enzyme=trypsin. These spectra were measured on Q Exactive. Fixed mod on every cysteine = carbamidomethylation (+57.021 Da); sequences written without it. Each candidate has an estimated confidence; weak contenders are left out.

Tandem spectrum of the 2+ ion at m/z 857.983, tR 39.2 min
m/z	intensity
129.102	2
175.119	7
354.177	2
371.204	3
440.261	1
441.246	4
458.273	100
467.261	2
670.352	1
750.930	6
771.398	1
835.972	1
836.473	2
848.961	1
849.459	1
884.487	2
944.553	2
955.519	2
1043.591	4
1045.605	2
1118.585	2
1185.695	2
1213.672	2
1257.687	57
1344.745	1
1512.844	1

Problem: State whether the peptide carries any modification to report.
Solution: The answer is no.

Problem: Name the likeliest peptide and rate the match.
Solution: VDRLIYAITPDPSVR (99%)

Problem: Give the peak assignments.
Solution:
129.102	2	unknown
175.119	7	y1
354.177	2	b3-NH3
371.204	3	b3
440.261	1	y4-H2O
441.246	4	y4-NH3
458.273	100	y4
467.261	2	b4-NH3
670.352	1	y6
750.930	6	y13 2+
771.398	1	y7
835.972	1	unknown
836.473	2	unknown
848.961	1	unknown
849.459	1	precursor-NH3 2+
884.487	2	y8
944.553	2	b8
955.519	2	y9
1043.591	4	unknown
1045.605	2	b9
1118.585	2	y10
1185.695	2	unknown
1213.672	2	y11-H2O
1257.687	57	b11
1344.745	1	y12
1512.844	1	unknown